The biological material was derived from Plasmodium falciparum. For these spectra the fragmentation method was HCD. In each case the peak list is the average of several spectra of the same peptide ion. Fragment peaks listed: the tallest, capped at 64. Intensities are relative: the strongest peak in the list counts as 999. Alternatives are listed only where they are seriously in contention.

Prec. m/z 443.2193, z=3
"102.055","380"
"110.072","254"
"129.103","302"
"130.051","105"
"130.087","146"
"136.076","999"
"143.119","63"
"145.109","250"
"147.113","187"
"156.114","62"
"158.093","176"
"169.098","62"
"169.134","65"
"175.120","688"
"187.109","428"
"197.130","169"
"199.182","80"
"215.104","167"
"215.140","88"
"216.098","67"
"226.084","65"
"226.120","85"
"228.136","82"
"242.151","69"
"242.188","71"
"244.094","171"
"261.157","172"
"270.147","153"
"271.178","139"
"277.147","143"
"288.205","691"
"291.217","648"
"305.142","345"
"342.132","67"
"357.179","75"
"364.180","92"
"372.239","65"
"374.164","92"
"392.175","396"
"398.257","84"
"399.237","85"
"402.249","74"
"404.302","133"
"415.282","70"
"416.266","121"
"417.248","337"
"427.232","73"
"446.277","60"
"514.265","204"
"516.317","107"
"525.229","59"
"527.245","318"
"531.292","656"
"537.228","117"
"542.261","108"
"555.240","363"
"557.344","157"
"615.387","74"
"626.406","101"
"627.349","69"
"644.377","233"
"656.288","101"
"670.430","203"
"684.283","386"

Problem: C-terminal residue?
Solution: R, that is, arginine.

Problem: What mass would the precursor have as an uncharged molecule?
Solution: The calculation (m/z − 1.00728) × 3 returns 1326.636 Da.

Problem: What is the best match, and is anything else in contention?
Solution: (itraq4)-C(cam)SYELNEIR, 99%

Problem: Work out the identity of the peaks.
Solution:
- 136.076: imm(Y)
- 288.205: y2
- 175.120: y1
- 531.292: y4
- 392.175: b2
- 684.283: b4
- 102.055: imm(E)
- 555.240: b3
- 305.142: b1
- 417.248: y3
- 527.245: a3
- 145.109: whole tag
- 644.377: y5
- 514.265: y4-NH3
- 158.093: y1-NH3
- 244.094: NE internal
- 277.147: a1
- 271.178: y2-NH3
- 537.228: b3-H2O
- 656.288: a4
- 374.164: b2-H2O
- 364.180: a2
- 399.237: y3-H2O
- 228.136: LN internal
- 357.179: ELN internal
- 627.349: y5-NH3
- 216.098: NE-CO internal
- 226.084: NE-H2O internal

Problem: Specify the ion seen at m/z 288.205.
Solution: The peak at m/z 288.205 comes from y2, that is, the last 2 residues (IR), charge 1+.